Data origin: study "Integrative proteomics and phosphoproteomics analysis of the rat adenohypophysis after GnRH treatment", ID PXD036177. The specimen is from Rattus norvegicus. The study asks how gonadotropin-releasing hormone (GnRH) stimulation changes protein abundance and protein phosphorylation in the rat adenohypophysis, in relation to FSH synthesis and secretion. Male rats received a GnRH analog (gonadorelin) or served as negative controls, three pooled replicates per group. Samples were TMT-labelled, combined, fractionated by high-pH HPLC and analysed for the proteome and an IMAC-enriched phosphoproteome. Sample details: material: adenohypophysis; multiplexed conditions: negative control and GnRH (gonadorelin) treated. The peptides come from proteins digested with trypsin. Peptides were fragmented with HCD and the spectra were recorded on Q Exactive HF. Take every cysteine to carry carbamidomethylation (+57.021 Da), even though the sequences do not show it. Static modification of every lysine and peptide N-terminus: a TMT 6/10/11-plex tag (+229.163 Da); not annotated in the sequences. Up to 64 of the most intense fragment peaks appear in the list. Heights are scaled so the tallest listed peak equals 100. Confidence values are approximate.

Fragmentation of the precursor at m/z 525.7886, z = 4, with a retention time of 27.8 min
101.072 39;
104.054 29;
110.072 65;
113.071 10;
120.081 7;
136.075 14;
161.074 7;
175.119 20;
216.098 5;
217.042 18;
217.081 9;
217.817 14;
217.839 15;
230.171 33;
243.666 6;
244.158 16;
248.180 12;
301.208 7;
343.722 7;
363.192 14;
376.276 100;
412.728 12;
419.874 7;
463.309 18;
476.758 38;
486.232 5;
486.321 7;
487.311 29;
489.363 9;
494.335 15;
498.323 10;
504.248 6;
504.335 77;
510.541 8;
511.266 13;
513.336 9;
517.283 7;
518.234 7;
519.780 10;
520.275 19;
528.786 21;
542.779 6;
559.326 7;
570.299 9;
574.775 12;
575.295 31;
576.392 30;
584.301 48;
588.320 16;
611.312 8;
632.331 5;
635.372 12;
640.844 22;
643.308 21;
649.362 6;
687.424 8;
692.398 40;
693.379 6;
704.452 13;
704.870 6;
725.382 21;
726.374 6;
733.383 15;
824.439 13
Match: DTAAHVQSQLQGMQK (99%)
Elemental formula: C83[13C]8H152N24[15N]2O28S
Intensity explained: 65%
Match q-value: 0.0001
Measured neutral mass: 2099.125 Da
Stretches of unproven order: D1-A3
Assigned peaks: 376.28 (y1), 504.34 (y2), 635.37 (y3), 692.40 (y4), 517.28 (b3), 588.32 (b4), 725.38 (b5), 363.19 (b5++), 824.44 (b6), 412.73 (b6++), 476.76 (b7++), 520.28 (b8++), 584.30 (b9++), 640.84 (b10++), 704.87 (b11++), 733.38 (b12++), 486.32 (y2-H2O), 487.31 (y2-NH3), 244.16 (y2-NH3++), 511.27 (b8-H2O++), 575.30 (b9-H2O++), 632.33 (b10-NH3++), 216.10 (internal QS), 101.07 (immonium Q), 104.05 (immonium M), 110.07 (immonium H), 230.17 (whole tag)